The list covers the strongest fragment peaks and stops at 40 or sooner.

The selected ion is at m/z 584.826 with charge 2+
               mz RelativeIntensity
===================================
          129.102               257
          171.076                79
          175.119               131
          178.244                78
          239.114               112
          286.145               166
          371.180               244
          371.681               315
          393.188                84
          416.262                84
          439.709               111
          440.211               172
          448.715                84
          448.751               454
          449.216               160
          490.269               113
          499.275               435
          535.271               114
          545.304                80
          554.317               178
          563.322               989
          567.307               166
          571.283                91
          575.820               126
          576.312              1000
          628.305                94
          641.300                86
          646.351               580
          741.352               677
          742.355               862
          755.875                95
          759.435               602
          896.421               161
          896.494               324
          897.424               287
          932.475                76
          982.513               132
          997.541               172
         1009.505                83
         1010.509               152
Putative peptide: K[+43.0058]THLTELQR (low, 45%) / [+43.0058]-KTHLTELQR (low, 45%)
Protein match: 2-oxoglutarate dehydrogenase complex component E1 (OGDH, Q02218)
Species: Homo sapiens
Observed mass: 1167.637 Da
Interpreted peaks under the best match: 175.119 y1 | 239.114 int TH | 393.188 b3-NH3 | 416.262 y3 | 448.751 y7²⁺ | 490.269 y8-H2O²⁺ | 499.275 y8²⁺ | 545.304 y4 | 575.820 precursor-H2O²⁺ | 576.312 precursor-NH3²⁺ | 646.351 y5 | 759.435 y6 | 896.494 y7 | 997.541 y8

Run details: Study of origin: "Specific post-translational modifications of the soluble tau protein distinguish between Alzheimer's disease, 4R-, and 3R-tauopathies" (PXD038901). Taxon: Homo sapiens. The study asks whether post-translational modifications of soluble and aggregated tau distinguish Alzheimer's disease, 4R-tauopathies and 3R-tauopathies. Post mortem cortex from Alzheimer's disease, corticobasal degeneration, Pick's disease, frontotemporal lobar degeneration and non-demented control donors was split into sarkosyl-soluble and sarkosyl-insoluble fractions. These were analysed by untargeted and targeted LC-MS/MS. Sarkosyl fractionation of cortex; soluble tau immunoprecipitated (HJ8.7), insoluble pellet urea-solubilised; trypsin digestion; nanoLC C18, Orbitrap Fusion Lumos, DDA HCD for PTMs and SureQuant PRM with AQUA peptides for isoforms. The sample: material: post mortem brain cortex. The sample was digested using trypsin. The mass spectrometer used was Orbitrap Fusion Lumos, with HCD as the fragmentation method.